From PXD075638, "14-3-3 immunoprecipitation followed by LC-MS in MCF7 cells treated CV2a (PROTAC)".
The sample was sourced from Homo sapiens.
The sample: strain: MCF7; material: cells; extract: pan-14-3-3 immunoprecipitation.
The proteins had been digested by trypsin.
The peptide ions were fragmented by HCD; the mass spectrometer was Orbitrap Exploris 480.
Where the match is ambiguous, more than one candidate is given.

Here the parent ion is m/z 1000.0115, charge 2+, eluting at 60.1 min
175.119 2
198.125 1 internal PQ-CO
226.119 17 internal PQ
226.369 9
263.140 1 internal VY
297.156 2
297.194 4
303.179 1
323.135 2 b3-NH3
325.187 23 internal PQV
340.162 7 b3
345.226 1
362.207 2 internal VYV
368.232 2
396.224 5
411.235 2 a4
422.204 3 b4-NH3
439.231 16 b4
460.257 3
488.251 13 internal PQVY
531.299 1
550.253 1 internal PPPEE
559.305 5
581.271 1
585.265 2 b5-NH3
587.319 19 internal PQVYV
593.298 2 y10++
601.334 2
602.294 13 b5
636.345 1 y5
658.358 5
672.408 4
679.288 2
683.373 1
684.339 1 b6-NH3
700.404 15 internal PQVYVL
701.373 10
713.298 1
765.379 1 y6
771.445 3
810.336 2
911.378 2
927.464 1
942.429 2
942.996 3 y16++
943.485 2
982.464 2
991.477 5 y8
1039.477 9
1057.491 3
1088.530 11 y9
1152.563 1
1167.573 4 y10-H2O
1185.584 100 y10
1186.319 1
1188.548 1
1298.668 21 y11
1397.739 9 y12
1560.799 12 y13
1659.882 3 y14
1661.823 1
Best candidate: (carb)-APQVYVLPPPEEEMTKK, 85%
Formula: C90H143N21O28S; Monoisotopic mass: 1998.0132 Da; Precursor mass error: -2.4 ppm; Intensity explained: 78%; Backbone bonds with an ion: 10 of 16; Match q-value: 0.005